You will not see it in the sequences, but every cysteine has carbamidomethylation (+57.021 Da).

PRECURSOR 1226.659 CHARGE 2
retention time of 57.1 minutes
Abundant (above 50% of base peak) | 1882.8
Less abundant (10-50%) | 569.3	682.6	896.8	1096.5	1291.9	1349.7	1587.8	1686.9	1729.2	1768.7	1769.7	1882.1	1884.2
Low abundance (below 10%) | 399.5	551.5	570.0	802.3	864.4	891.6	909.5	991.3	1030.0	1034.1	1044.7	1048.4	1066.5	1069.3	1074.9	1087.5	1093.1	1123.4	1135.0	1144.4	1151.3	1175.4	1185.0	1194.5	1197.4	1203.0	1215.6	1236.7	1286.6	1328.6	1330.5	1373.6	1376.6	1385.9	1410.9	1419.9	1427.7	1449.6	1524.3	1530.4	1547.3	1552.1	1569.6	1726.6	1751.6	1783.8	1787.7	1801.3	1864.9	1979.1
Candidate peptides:
- FYEALAAVGSDLGM[Oxidation]DTLLPLVLK, 0.90
Molecular formula: C113H182N24O34S
Monoisotopic mass: 2451.2971 Da
Matched intensity: 22%
Bond coverage: 7 of 22
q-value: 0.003
Protein match: Hydroxylamine reductase (hcp_1, A0A1F2PKQ6)
Position in protein: 147-169
Organism: Acetobacterium wieringae
Neutral mass: 2451.303 Da
Fragment assignments:
  551.5 y5-H2O
  569.3 y5
  682.6 y6
  896.8 y8
  991.3 b10-H2O
  1096.5 a11
  1215.6 y11
  1328.6 y12
  1587.8 y15
  1686.9 y16
  1884.2 b18

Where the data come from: Species in the dataset: Acetobacterium wieringae and Anaerotignum neopropionicum DSM 3847. Conditions of this sample: strain: Acetobacterium wieringae strain JM + Anaerotignum neopropionicum DSM 3847; material: cell pellet; treatment: carbon monoxide with 20 mM acetate; medium: basal medium with 1 mM formate, 0.1 g/L yeast extract, 20 mM acetate, CO/N2/CO2 (50:30:20) headspace; time: day 15; extract: SDS lysate, in-gel trypsin digest; fraction: gel slice 2. Enzyme used for proteolysis: trypsin. Recorded with CID fragmentation (instrument: LTQ Orbitrap). Fragment masses are of low resolution, good to about 0.5 m/z.